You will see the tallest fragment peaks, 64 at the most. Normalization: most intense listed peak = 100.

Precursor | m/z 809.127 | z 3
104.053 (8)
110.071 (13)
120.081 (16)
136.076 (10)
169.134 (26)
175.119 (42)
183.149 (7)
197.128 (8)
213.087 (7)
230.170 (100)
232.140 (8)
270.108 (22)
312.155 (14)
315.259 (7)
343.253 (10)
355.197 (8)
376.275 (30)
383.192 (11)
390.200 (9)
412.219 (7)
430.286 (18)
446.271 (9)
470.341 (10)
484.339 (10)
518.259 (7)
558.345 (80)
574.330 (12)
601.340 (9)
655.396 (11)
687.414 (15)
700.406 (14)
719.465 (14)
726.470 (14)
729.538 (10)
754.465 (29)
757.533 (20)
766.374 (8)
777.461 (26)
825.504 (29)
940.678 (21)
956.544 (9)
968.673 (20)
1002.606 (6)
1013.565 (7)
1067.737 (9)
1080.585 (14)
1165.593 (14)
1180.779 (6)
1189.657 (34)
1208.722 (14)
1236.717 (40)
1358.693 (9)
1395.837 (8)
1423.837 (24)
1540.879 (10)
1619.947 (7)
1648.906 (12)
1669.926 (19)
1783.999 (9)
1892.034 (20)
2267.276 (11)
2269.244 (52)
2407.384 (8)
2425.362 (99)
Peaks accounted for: 120.081 = imm. F, 175.119 = y1+, 230.170 = cleaved tag, 390.200 = b1+, 518.259 = b2+, 574.330 = y5-NH3+, 766.374 = b4+, 777.461 = y7+, 1189.657 = y11+, 1208.722 = a6+, 1236.717 = b6+, 1648.906 = b10+, 1892.034 = b13+, 2425.362 = precursor+
Best hit: [+229.1629]-C[+57.0215]QFTLK[+229.1629]PISDSVGVFLR 0.90
Molecular formula: C105[13C]8H183N25[15N]2O29S; Calculated monoisotopic mass: 2424.3605 Da; Intensity explained: 37%; Bond coverage: 7 of 16; Source protein: Calcium uniporter protein, mitochondrial (MCU, Q8NE86); Organism: Homo sapiens; Precursor neutral mass: 2424.359 Da

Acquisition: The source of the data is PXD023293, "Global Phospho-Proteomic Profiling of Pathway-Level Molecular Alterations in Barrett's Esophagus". The sample under study is from Homo sapiens. Recorded for this sample: material: esophageal biopsy; multiplexed: Barrett's esophagus, paired adjacent normal and non-Barrett's control biopsies. The proteins were cleaved with trypsin. Instrument of acquisition: Q Exactive HF-X. Fragments with a clear isotope pattern were recalculated as singly charged ions.